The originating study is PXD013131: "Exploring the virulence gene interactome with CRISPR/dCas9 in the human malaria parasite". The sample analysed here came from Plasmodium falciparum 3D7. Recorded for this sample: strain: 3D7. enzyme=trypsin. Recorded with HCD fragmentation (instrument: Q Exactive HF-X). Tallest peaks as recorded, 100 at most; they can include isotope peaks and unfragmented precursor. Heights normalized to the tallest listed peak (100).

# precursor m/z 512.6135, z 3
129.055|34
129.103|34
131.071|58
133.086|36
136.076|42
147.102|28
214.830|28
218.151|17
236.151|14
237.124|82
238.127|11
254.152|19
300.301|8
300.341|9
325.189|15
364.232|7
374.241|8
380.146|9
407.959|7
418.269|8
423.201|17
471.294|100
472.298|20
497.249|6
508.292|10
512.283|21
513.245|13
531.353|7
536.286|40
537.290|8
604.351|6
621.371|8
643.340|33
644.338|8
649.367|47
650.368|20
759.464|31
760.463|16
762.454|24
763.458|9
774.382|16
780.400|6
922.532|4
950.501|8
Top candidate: GDIHILLMGDPGVAK
Probability correct: 99%
PTMs: none; Elemental formula: C68H114N18O20S; Monoisotopic mass: 1534.8177 Da
Identified fragments: y(1)-H2O = 129.103, y(2) = 218.151, y(5)++ = 236.151, int PGV = 254.152, b(6)++ = 325.189, y(4) = 374.241, b(4) = 423.201, y(5) = 471.294, y(5) isotope = 472.298, a(5) = 508.292, b(5) = 536.286, b(5) isotope = 537.290, a(6) = 621.371, y(7) = 643.340, y(7) isotope = 644.338, b(6) = 649.367, b(6) isotope = 650.368, b(7) = 762.454, b(7) isotope = 763.458, y(8) = 774.382